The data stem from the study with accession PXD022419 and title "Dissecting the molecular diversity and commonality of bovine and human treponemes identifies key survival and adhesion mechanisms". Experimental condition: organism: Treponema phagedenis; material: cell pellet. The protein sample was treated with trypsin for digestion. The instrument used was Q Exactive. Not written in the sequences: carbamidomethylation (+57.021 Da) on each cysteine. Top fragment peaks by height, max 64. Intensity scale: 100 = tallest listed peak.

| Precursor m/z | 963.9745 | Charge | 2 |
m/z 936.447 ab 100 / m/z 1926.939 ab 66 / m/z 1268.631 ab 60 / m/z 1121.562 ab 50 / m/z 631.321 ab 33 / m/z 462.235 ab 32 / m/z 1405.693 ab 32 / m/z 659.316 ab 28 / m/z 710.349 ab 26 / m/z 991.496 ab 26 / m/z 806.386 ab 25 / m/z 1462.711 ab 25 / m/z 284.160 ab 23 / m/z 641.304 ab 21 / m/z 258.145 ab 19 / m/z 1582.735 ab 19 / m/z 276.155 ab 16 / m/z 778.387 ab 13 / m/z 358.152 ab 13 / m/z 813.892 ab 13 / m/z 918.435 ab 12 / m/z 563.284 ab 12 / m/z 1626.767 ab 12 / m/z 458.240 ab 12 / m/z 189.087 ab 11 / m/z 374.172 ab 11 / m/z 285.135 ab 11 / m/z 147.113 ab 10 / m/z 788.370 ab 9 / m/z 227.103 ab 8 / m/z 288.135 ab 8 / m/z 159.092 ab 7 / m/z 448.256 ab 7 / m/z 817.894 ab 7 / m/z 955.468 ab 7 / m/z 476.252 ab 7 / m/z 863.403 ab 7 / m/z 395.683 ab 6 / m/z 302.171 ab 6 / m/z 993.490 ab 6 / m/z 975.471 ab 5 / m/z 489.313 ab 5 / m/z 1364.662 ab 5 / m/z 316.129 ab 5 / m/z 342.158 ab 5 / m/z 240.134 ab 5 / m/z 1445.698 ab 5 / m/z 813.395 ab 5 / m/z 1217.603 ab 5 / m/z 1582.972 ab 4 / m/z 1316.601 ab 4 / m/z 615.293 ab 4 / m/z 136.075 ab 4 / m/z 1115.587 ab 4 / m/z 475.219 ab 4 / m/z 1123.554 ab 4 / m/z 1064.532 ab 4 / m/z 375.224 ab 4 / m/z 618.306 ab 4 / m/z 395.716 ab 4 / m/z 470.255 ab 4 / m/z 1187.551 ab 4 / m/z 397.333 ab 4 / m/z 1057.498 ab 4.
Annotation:
147.113	y1
276.155	y2
462.235	y3
563.284	y4
710.349	y5
936.447	y7
1064.532	y8
1121.562	y9
1268.631	y10
1405.693	y11
1462.711	y12
813.395	y13(2+)
189.087	b2
302.171	b3
659.316	b6
806.386	b7
863.403	b8
991.496	b9
1217.603	b11
1364.662	b12
258.145	y2-18
918.435	y7-18
1445.698	y12-17
284.160	b3-18
641.304	b6-18
788.370	b7-18
631.321	a6
778.387	a7
955.468	p-17(2+)
1926.939	p
227.103	int PE
285.135	int HF
288.135	int TW
316.129	int WE
342.158	int GHF
358.152	int YGH
374.172	int PEF
470.255	int HFGK
475.219	int PEFT
136.075	immonium Y
159.092	immonium W
Shortlist:
#1 TSIYGHFGKPEFTWEK - 99%
Modified residues: none
Explained intensity: 84%
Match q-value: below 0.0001
Protein match: S-adenosylmethionine synthase (metK, A0A0B7GQP7)
Neutral mass: 1925.934 Da
Order not fixed by the main ion series: T1-S2, P10-E11